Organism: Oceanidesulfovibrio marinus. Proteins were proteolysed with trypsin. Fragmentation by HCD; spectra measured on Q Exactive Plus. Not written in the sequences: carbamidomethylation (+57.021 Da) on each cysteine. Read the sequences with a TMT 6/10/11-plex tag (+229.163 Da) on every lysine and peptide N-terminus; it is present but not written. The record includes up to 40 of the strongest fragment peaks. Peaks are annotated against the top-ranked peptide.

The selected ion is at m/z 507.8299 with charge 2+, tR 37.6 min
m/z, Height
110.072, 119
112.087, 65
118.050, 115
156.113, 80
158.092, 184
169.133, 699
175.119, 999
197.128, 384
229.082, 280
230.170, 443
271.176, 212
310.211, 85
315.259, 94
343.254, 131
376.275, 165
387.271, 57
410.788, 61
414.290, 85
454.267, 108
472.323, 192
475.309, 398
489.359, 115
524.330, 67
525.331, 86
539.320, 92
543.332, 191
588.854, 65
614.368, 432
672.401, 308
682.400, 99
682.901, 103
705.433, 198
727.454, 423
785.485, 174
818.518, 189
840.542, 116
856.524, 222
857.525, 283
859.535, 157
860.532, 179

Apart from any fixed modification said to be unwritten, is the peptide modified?
No, none to report.

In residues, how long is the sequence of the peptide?
Residue count: 7.

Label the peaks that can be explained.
[(175.119, "y1"), (230.170, "tag ion"), (614.368, "b4"), (727.454, "b5"), (672.401, "y6"), (271.176, "y2-NH3"), (472.323, "y4"), (543.332, "b3"), (158.092, "y1-NH3"), (343.254, "b1"), (840.542, "b6"), (315.259, "a1"), (414.290, "b2"), (112.087, "imm(R-NH3)")]

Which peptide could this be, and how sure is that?
  LAEAILR | very high

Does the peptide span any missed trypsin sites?
Count: 0.

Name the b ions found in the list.
b1, b2, b3, b4, b5 and b6.